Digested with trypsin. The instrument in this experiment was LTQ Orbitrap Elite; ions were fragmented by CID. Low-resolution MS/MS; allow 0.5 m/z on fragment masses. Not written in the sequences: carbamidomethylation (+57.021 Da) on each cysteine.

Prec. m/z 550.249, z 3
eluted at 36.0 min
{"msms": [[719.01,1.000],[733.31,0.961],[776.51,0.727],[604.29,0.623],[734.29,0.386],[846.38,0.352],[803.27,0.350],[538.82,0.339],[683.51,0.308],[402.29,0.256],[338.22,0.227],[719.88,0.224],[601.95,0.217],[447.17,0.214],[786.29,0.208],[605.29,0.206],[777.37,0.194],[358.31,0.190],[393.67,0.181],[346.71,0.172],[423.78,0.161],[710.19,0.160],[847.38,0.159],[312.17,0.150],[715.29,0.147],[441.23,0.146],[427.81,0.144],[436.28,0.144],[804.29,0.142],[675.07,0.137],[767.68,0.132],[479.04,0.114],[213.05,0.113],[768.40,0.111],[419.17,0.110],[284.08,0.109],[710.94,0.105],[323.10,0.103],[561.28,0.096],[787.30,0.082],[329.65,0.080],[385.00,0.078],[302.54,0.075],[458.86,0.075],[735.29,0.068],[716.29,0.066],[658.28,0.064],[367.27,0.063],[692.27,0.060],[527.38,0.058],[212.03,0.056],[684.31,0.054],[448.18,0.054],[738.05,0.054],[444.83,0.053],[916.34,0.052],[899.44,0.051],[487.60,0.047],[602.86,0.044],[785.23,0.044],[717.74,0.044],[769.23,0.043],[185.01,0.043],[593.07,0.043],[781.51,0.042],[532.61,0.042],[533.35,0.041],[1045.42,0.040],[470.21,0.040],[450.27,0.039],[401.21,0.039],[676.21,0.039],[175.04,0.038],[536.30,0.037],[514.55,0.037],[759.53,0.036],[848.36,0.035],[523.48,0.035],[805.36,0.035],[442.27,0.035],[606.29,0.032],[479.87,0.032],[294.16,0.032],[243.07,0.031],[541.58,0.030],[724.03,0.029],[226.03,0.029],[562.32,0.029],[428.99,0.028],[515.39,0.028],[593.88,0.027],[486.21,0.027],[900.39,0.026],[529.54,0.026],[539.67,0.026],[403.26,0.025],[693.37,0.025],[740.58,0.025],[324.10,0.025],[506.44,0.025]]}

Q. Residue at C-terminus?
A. R, that is, arginine.

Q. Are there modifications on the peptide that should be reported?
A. No.

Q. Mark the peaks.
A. 175.04 = y1 +R; 733.31 = y5; 710.19 = y11++; 767.68 = y12++ +D; 916.34 = b8; 715.29 = y5-H2O; 213.05 = b2-H2O; 447.17 = y3-NH3 or a4; 716.29 = y5-H2O isotope; 734.29 = y5 isotope

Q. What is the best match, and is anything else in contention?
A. DDDEQKANRLCER (0.90)

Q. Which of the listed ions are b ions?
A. b8.